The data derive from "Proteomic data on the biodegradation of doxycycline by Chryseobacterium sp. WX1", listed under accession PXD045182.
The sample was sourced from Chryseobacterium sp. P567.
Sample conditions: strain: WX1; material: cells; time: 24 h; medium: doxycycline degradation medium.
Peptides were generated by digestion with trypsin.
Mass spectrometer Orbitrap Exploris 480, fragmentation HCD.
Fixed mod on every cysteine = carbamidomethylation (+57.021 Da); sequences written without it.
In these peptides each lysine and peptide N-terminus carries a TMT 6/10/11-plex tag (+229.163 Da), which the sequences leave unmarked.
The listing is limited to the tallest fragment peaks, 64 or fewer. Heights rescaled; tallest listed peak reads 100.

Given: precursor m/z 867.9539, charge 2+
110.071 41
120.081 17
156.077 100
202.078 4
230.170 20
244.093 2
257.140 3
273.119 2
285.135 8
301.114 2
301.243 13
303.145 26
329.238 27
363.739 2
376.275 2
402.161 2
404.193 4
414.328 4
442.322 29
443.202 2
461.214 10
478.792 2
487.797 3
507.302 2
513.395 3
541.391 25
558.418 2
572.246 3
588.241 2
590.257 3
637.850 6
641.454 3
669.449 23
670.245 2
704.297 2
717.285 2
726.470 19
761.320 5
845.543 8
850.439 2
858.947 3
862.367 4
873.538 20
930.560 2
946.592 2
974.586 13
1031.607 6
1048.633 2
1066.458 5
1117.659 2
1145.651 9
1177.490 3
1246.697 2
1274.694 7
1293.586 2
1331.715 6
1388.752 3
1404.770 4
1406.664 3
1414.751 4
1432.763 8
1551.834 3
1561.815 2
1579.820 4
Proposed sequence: VIVQGFTGNEGTFH (0.99)
Mods: only the fixed ones
Molecular formula: C76[13C]4H120N19[15N]O23
Monoisotopic mass: 1733.8940 Da
Mass error: -0.4 ppm
Intensity explained: 93%
Cleavages seen: 13 of 13
Neutral mass: 1733.893 Da
Termini: one end was not made by the enzyme
Fragment assignments: Imm-H at 110.07; Imm-F at 120.08; y1 at 156.08; intact tag at 230.17; int. NE at 244.09; int. TGN at 273.12; y2-H2O at 285.14; int. GNE at 301.11; a1 at 301.24; y2 at 303.15; b1 at 329.24; int. TGNE at 402.16; y3 at 404.19; a2 at 414.33; b2 at 442.32; y4-H2O at 443.20; y4 at 461.21; a3 at 513.40; b3 at 541.39; y5-H2O at 572.25; y5 at 590.26; a4 at 641.45; b4 at 669.45; y6 at 704.30; b5 at 726.47; y7 at 761.32; a6 at 845.54; parent-H2O^2+ at 858.95; y8 at 862.37; b6 at 873.54; a7 at 946.59; b7 at 974.59; b8 at 1031.61; y10 at 1066.46; a9 at 1117.66; b9 at 1145.65; y11-NH3 at 1177.49; a10 at 1246.70; b10 at 1274.69; y12 at 1293.59; b11 at 1331.72; a12 at 1404.77; y13 at 1406.66; b12-H2O at 1414.75; b12 at 1432.76; a13 at 1551.83; b13-H2O at 1561.82; b13 at 1579.82